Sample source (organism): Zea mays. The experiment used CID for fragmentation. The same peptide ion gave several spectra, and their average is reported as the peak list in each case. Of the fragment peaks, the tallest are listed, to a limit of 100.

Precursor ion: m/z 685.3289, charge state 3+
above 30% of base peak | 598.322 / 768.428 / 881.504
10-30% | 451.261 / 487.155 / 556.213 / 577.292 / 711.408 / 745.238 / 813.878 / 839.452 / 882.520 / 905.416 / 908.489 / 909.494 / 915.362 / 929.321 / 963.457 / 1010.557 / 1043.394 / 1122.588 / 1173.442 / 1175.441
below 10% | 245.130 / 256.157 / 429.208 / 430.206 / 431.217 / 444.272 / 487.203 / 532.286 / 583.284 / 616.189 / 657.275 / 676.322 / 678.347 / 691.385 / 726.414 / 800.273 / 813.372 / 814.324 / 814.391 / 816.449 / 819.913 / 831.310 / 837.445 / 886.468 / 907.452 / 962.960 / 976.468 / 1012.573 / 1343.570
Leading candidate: MLPSPGGC(+57.02)DEEIGLFLYR
Posterior probability: 0.99
Bond coverage: 10 of 17 | Residues whose order the peaks leave open: M1-L2, P3-S4, P5-G6, G7-D9, L16-R18
Assigned peaks: 451.261 is y3, 598.322 is y4, 711.408 is y5, 768.428 is y6, 881.504 is y7, 1010.557 is y8, 813.372 is y14++, 905.416 is y16++, 245.130 is b2, 429.208 is b4, 583.284 is b6, 915.362 is b9, 1173.442 is b11, 1343.570 is b13, 1122.588 is y9-NH3, 487.155 is internal-PGGC(+57.02)D, 487.203 is internal-DEEI, 556.213 is internal-PSPGGC(+57.02), 616.189 is internal-PGGC(+57.02)DE, 813.878 is y14++ M+1, 814.391 is y14++ M+2, 882.520 is y7 M+1